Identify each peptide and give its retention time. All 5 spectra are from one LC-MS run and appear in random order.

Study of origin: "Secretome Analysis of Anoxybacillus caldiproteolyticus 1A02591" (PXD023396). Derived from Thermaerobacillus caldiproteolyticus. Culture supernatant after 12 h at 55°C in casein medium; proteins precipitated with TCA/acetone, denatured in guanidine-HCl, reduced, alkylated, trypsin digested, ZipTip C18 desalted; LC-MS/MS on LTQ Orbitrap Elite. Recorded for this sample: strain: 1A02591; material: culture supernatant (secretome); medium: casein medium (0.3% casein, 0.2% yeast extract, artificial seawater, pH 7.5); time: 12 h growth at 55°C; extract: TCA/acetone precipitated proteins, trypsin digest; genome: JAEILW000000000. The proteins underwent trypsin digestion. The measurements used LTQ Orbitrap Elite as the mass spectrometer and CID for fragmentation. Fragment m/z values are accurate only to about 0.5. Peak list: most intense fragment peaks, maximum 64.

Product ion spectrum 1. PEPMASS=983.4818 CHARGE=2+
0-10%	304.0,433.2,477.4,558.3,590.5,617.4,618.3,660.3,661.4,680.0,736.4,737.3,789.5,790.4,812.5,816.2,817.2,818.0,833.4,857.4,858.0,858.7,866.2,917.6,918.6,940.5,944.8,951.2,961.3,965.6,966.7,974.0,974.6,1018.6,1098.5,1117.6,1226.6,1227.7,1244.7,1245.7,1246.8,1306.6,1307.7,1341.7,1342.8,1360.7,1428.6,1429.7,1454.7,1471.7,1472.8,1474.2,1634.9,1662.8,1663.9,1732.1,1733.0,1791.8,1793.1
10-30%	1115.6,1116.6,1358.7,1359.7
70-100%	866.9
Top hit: SFPYINEPTKENLEER
Est. probability: 99%
Assignments: y5 at 660.3, y5 iso1 at 661.4, y11^2 at 680.0, y12^2 at 736.4, y6 at 789.5, y6 iso1 at 790.4, y14^2 at 866.9, prec-18^2 at 974.6, y9 at 1115.6, y9 iso1 at 1116.6, y10 at 1244.7, y10 iso1 at 1245.7, y11-17 at 1341.7, y11-17 iso1 at 1342.8, y11 at 1358.7, y11 iso1 at 1359.7, y12 at 1471.7, y12 iso1 at 1472.8, b14 at 1662.8, b14 iso1 at 1663.9, y14 at 1732.1, y14 iso1 at 1733.0, b15 at 1791.8
RT: 69.4 min

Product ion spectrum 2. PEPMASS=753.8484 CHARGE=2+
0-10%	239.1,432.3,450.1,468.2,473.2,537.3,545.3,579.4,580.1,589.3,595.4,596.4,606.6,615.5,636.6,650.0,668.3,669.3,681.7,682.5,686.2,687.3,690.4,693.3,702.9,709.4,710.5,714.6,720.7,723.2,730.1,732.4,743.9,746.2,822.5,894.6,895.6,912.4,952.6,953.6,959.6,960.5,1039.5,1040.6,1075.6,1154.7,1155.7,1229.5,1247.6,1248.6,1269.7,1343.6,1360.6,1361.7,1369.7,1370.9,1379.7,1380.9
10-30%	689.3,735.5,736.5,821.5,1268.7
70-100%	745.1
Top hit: HTNDSMPEYTALK
Est. probability: 99%
Assignments: b2 at 239.1, y4 at 432.3, b4-18 at 450.1, b4 at 468.2, b5-18 at 537.3, y5 at 595.4, y5 iso1 at 596.4, b6-18 at 668.3, b6 at 686.2, b6 iso1 at 687.3, prec-18^2 at 745.1, y7 at 821.5, y7 iso1 at 822.5, b8 at 912.4, y8 at 952.6, y8 iso1 at 953.6, y9 at 1039.5, y9 iso1 at 1040.6, b9 at 1075.6, y10 at 1154.7, y10 iso1 at 1155.7, b11-18 at 1229.5, b11 at 1247.6, b11 iso1 at 1248.6, y11 at 1268.7, y11 iso1 at 1269.7, b12-17 at 1343.6, b12 at 1360.6, b12 iso1 at 1361.7, y12 at 1369.7
RT: 48.6 min

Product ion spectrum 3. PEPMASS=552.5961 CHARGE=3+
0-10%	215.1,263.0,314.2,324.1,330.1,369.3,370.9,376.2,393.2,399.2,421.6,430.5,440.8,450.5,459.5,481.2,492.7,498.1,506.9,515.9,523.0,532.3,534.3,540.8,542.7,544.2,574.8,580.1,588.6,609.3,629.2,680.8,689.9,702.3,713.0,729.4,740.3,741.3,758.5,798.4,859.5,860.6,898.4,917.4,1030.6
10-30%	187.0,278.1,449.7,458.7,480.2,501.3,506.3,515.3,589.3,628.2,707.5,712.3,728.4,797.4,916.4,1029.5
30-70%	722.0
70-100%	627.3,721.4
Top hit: TIYHAGDTGLFSDMK
Est. probability: 99%
Assignments: b2 at 215.1, y2 at 278.1, y5^2 at 314.2, y3-17 at 376.2, y3 at 393.2, y7^2 at 399.2, y8^2 or b9-18^2 at 449.7, b9^2 at 458.7, y4 at 480.2, y4 iso1 at 481.2, b10-18^2 at 506.3, b4 or b10^2 at 515.3, y5-18 at 609.3, y5 at 627.3, y5 iso1 at 628.2, b13^2 at 689.9, y13-18^2 at 712.3, y13^2 at 721.4, y6 at 740.3, y6 iso1 at 741.3, y7 at 797.4, y7 iso1 at 798.4, b8 at 859.5, b8 iso1 at 860.6, b9 at 916.4, b9 iso1 at 917.4, b10 at 1029.5, b10 iso1 at 1030.6
RT: 72.0 min

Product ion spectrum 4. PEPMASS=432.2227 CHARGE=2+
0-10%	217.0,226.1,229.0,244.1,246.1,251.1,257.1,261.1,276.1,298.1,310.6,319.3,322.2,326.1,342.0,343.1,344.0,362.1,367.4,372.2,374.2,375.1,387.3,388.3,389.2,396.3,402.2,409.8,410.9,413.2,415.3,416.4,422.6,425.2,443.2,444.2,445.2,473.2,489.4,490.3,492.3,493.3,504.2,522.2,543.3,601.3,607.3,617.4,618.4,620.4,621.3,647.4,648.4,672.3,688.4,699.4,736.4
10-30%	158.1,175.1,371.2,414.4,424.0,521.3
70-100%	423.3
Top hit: QDVFQAR
Est. probability: 98%
Assignments: y1-17 at 158.1, y1 at 175.1, b2 at 244.1, y2 at 246.1, y4^2 at 261.1, b3-17 at 326.1, b3 at 343.1, y3 at 374.2, y3 iso1 at 375.1, prec-18^2 at 423.3, b4-17 at 473.2, y4 at 521.3, y4 iso1 at 522.2, b5-17 at 601.3, y5 at 620.4, y5 iso1 at 621.3
RT: 37.5 min

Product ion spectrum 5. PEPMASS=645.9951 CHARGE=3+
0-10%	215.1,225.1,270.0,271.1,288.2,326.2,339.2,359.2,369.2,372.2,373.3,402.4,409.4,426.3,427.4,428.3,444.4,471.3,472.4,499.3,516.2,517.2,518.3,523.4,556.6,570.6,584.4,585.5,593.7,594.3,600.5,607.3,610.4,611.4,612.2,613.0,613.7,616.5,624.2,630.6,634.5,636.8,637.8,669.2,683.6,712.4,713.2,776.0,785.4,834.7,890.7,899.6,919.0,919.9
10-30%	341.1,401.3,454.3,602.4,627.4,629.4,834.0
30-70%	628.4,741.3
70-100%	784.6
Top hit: VGLVSGGGSGHEPAHAGYVGK
Est. probability: 99%
Assignments: b3 at 270.0, b4 at 369.2, b8 at 627.4, y15^2 at 712.4, y16^2 at 741.3, y17^2 at 784.6, y18^2 at 834.0, y20^2 at 919.0
RT: 36.5 min